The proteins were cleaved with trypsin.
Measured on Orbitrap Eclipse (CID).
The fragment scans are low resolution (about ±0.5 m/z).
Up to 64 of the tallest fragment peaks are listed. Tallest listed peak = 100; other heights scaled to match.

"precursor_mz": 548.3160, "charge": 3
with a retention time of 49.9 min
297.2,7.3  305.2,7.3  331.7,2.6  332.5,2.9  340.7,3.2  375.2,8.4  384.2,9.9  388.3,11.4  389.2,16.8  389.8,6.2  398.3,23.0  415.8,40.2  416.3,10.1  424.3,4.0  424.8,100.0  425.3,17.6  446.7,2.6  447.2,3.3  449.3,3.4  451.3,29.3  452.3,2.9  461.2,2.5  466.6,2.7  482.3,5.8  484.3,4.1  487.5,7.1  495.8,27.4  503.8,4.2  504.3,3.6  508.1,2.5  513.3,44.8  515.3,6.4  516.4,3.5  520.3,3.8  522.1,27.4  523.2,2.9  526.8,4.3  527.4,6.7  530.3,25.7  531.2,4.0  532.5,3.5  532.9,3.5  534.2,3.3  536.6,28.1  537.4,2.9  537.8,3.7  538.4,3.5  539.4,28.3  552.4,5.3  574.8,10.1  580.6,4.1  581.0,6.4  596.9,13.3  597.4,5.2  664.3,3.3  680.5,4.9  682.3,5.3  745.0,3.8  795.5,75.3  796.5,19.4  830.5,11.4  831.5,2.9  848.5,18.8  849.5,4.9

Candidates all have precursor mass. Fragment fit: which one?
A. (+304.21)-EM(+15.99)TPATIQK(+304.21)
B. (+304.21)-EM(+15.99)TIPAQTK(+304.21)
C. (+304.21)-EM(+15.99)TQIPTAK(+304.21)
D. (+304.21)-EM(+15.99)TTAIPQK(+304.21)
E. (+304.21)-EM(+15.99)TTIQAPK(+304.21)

B
Ion types: b and y; matched: 3 for A, 9 for B, 4 for C, 3 for D and 3 for E.

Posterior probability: 98%
Fragment matches: 389.2 b4-H2O++ | 398.3 b4++ | 415.8 y5-H2O++ | 424.8 y5++ | 451.3 y1 | 452.3 y1 13C | 552.4 y2 | 680.5 y3 | 682.3 b3 | 795.5 b4 | 796.5 b4 13C | 830.5 y5-H2O | 831.5 y5-H2O 13C | 848.5 y5 | 849.5 y5 13C